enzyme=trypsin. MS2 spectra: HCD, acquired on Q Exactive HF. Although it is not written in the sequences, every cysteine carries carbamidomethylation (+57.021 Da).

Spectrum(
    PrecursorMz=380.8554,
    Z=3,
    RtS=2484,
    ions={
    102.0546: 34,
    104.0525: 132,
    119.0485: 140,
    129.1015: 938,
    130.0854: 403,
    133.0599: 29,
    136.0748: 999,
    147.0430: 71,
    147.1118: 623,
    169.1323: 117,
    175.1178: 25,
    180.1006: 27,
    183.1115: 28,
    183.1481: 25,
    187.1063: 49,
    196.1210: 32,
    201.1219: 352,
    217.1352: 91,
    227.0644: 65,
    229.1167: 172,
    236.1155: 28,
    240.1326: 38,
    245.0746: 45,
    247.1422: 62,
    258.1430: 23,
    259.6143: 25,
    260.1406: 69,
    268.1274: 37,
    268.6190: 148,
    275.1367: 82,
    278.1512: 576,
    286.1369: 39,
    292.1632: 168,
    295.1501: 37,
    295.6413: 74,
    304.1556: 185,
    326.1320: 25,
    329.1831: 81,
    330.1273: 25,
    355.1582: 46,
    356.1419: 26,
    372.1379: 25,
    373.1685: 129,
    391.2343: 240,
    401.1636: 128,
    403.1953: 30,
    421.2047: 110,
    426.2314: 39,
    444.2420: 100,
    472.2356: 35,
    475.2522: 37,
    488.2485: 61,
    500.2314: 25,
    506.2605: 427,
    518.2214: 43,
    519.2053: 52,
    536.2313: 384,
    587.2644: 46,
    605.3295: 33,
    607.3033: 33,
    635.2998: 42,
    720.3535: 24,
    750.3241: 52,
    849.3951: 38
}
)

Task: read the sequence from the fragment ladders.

Given a precursor m/z of 380.8554 and a charge of 3+, the neutral mass equals 1139.544 Da.

y series, read from the C-terminus, starting from water plus a proton (19.018):
y1 147.1118: +128.0940 = K
y2 278.1512: +131.0394 = M
y3 391.2343: +113.0831 = L/I
y4 506.2605: +115.0262 = D
y5 605.3295: +99.0690 = V
y6 720.3535: +115.0240 = D
y7 849.3951: +129.0416 = E
Spacing between the final y ion and MH+: 291.16 = a gap that fits K + Y (order open)

b ions in order from the N-terminus, measured from a proton (1.007):
b2 292.1632: +291.1559 = a gap that fits K + Y (order open)
b3 421.2047: +129.0415 = E
b4 536.2313: +115.0266 = D
b5 635.2998: +99.0685 = V
b6 750.3241: +115.0243 = D
Delta (MH+ - H2O - last b): 372.22 = an open gap

The steps fix [291.1559 Da]EDVDLMK, where a mass stands for residues that they leave open. Mass does not tell L from I, so L stands for either.

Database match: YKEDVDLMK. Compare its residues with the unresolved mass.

Gap 291.1559 -> YK (291.158)
Its calculated mass is 1139.553 Da, and the precursor gives 1139.544.

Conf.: 0.90
Peaks accounted for: y1 (147.11); y2 (278.15); y3 (391.23); y3++ (196.12); y4 (506.26); y5 (605.33); y6 (720.35); y7 (849.40); b2 (292.16); b3 (421.20); b4 (536.23); b4++ (268.62); b5 (635.30); b6 (750.32); y1-H2O (129.10); y1-NH3 (130.09); y2-H2O (260.14); y4-H2O (488.25); b2-NH3 (275.14); b3-H2O (403.20); b4-H2O (518.22); b4-NH3 (519.21); b4-H2O++ (259.61); a5 (607.30); int DL-CO (201.12); int ED-H2O (227.06); int DL (229.12); int KE-H2O (240.13); int ED (245.07); int KE (258.14); int DVD (330.13); int KED-H2O (355.16); int KED (373.17); int KEDV (472.24); Imm-E (102.05); Imm-M (104.05); Imm-Y (136.07)